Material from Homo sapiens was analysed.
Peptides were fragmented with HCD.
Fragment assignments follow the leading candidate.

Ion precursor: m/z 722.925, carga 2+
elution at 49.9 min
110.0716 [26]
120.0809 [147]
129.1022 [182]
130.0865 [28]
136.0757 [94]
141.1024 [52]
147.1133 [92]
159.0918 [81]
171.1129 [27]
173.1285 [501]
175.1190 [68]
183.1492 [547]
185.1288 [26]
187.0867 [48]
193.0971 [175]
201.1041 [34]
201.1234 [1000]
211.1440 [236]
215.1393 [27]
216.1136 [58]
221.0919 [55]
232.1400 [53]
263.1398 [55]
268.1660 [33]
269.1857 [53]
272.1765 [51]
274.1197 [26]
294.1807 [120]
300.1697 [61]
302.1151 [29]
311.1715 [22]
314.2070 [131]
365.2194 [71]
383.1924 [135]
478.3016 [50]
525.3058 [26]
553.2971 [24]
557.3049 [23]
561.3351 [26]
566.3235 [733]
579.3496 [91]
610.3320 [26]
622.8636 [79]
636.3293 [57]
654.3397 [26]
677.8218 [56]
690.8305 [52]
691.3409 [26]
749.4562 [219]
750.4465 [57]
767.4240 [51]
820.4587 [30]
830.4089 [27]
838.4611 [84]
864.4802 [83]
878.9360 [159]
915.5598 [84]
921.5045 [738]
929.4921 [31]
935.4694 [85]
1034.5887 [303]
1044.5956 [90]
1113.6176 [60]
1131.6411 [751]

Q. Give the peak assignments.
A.
* 147.1133 = y1 +K
* 294.1807 = y2 +F
* 365.2194 = y3 +A
* 478.3016 = y4 +L
* 579.3496 = y5 +T
* 749.4562 = y7 +GL
* 864.4802 = y8 +D
* 921.5045 = y9 +G
* 1034.5887 = y10 +L
* 1131.6411 = y11 +P
* 566.3235 = y11²⁺
* 622.8636 = y12²⁺ +L
* 201.1234 = b2 +SL
* 314.2070 = b3 +L
* 129.1022 = y1-H2O
* 130.0865 = y1-NH3
* 561.3351 = y5-H2O
* 173.1285 = a2
* 171.1129 = int. LG
* 183.1492 = int. LP-CO
* 185.1288 = int. LA
* 211.1440 = int. LP
* 215.1393 = int. LT
* 268.1660 = int. PLG
* 383.1924 = int. PLGD
* 553.2971 = int. PLGDGL
* 120.0809 = imm. F

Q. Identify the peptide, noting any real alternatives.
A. SLLPLGDGLTLAFK
Posterior probability: 99%
Not ruled out: none in contention

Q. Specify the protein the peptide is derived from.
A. Catechol O-methyltransferase domain-containing protein 1 (COMTD1, Q86VU5), residues 248 to 261.

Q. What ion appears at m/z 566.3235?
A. The ion y11²⁺ gives the peak at m/z 566.3235; it corresponds to the last 11 residues (PLGDGLTLAFK), charge 2+.

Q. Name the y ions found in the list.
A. y1, y2, y3, y4, y5, y7, y8, y9, y10, y11 and y12.